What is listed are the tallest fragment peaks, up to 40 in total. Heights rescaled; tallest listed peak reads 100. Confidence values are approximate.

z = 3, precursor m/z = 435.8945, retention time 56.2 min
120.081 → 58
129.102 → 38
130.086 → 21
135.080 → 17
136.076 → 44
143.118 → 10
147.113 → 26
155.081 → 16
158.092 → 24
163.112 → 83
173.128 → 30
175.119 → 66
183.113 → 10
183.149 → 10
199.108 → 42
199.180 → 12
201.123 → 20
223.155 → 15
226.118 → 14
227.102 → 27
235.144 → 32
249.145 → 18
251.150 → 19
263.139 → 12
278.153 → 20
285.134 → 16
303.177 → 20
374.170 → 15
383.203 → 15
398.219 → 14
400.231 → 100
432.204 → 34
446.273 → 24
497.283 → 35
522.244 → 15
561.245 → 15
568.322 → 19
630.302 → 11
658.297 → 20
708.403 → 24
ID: GSIPEFFHIMK, probability 60%; or something unlisted, probability 40%
Marked peaks: immonium F at 120.081 | y1-H2O+ at 129.102 | y1+ at 147.113 | y1-NH3+ at 130.086 | y2+ at 278.153

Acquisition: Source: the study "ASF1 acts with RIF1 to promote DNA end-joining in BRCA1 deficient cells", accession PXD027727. The sample was prepared from Homo sapiens. Conditions of this sample: strain: HEK293T; material: cells; genotype: overexpression of SFB-tagged ASF1B; treatment: bait: SFB-ASF1B; extract: tandem affinity purification. The protein sample was treated with trypsin for digestion. The instrument in this experiment was Q Exactive HF; ions were fragmented by HCD.